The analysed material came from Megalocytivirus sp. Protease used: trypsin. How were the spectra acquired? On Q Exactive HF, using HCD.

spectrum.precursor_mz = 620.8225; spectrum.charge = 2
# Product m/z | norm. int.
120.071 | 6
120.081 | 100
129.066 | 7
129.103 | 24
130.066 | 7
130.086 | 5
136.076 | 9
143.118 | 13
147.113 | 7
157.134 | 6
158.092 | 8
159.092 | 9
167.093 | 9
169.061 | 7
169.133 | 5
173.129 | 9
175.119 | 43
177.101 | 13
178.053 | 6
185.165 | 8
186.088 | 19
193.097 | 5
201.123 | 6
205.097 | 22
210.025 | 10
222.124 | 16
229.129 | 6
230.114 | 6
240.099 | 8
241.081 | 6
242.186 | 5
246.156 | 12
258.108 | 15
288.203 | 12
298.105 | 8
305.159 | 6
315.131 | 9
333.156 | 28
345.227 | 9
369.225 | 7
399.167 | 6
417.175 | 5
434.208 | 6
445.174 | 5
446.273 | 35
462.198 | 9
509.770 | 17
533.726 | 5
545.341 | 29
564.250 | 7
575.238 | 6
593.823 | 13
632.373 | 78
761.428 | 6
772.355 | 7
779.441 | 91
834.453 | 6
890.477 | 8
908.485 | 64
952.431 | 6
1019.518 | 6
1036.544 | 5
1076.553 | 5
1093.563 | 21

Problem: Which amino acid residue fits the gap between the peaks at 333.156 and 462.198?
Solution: Observed 129.042, residue mass 129.043, matched to glutamate (E).

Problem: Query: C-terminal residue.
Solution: Arginine (R)

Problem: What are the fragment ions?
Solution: 175.119 = y1+ +R; 246.156 = y2+ +A; 345.227 = y3+ +V; 446.273 = y4+ +T; 545.341 = y5+ +V; 632.373 = y6+ +S; 779.441 = y7+ +F; 908.485 = y8+ +E; 1036.544 = y9+ +Q; 1093.563 = y10+ +G; 205.097 = b2+ +FG; 333.156 = b3+ +Q; 462.198 = b4+ +E; 158.092 = y1-NH3+; 229.129 = y2-NH3+; 761.428 = y7-H2O+; 890.477 = y8-H2O+; 1019.518 = y9-NH3+; 509.770 = y9-H2O++; 445.174 = b4-NH3+; 177.101 = a2+; 305.159 = a3+; 173.129 = VT-CO internal; 186.088 = GQ internal; 201.123 = VT internal; 230.114 = QE-CO internal; 240.099 = QE-H2O internal; 258.108 = QE internal; 315.131 = GQE internal; 120.081 = imm. F

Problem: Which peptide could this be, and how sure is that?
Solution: FGQEFSVTVAR
Chance of being right: 0.99

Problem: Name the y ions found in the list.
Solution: y1, y2, y3, y4, y5, y6, y7, y8, y9 and y10.